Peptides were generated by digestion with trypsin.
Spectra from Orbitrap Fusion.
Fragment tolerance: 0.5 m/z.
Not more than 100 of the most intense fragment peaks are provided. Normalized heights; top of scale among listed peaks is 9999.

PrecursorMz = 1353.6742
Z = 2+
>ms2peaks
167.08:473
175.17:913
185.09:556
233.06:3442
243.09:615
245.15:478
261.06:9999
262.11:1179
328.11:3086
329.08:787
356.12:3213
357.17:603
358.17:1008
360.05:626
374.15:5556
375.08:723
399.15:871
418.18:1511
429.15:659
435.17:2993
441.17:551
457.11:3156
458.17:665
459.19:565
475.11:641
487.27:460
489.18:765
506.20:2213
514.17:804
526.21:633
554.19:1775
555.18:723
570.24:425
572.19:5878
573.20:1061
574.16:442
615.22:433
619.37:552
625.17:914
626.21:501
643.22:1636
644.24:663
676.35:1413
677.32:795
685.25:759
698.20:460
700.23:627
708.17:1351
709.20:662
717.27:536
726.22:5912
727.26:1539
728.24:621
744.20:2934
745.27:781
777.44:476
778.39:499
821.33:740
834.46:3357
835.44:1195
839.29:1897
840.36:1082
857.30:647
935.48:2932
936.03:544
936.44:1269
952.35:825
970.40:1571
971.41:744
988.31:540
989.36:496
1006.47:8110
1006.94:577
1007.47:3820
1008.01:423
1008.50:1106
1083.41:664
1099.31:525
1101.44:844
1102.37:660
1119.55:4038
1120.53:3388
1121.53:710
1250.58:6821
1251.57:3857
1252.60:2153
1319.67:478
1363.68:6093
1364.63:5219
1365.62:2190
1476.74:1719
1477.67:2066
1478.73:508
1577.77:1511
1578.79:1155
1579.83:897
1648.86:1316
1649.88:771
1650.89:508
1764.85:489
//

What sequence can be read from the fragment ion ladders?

The precursor's neutral mass is 2705.334 Da, given m/z 1353.6742 and charge 2+.

y-ion ladder, read starting at the C-terminus, from H2O plus a proton (19.018):
y1 175.17: +156.15 = R
y3 435.17: +260.00 = a gap that could be E + M, or F + L/I, or L/I + M(+15.99), or P + Y
y4 506.20: +71.03 = A
y5 619.37: +113.17 = L/I
y6 676.35: +56.98 = G
y7 777.44: +101.09 = T
y8 834.46: +57.02 = G
y9 935.48: +101.02 = T
y10 1006.47: +70.99 = A
y11 1119.55: +113.08 = L/I
y12 1250.58: +131.03 = M
y13 1363.68: +113.10 = L/I
y14 1476.74: +113.06 = L/I
y15 1577.77: +101.03 = T
y16 1648.86: +71.09 = A
Beyond the last y ion, up to the whole peptide (MH+): 1057.48 = a gap, left open

b-ion ladder, read starting at the N-terminus, from a single proton (1.007):
b2 261.06: +260.05 = a gap that could be E + M, or F + L/I, or L/I + M(+15.99), or P + Y
b3 374.15: +113.09 = L/I
b4 487.27: +113.12 = L/I

Between the cleavages of b 487.27 and y 1648.86, by the precursor mass: 571.22 = a gap, left open

Combined: (260.05 Da)LL(571.22 Da)ATLLMLATGTGLA(260.00 Da)R. These steps give only the mass of each gap. L stands for leucine or isoleucine, which have the same mass.

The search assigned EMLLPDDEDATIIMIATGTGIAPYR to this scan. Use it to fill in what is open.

EM accounts for the 260.05 gap (calc. 260.083).
PDDED accounts for the 571.22 gap (calc. 571.176).
PY accounts for the 260.00 gap (calc. 260.116).
Total: 2705.329 Da calculated, 2705.334 Da from the precursor.

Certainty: high
Explained peaks: 175.17 (y1), 233.06 (a2), 243.09 (b2-H2O), 261.06 (b2), 356.12 (b3-H2O), 357.17 (b3-H2O M+1), 374.15 (b3), 375.08 (b3 M+1), 418.18 (y3-NH3), 435.17 (y3), 487.27 (b4), 489.18 (y4-NH3), 506.20 (y4), 619.37 (y5), 676.35 (y6), 677.32 (y6 M+1), 777.44 (y7), 834.46 (y8), 835.44 (y8 M+1), 935.48 (y9), 1006.47 (y10), 1101.44 (a10), 1119.55 (y11), 1120.53 (y11 M+1), 1250.58 (y12), 1251.57 (y12 M+1), 1363.68 (y13), 1364.63 (y13 M+1), 1476.74 (y14), 1577.77 (y15), 1578.79 (y15 M+1), 1648.86 (y16), 1649.88 (y16 M+1)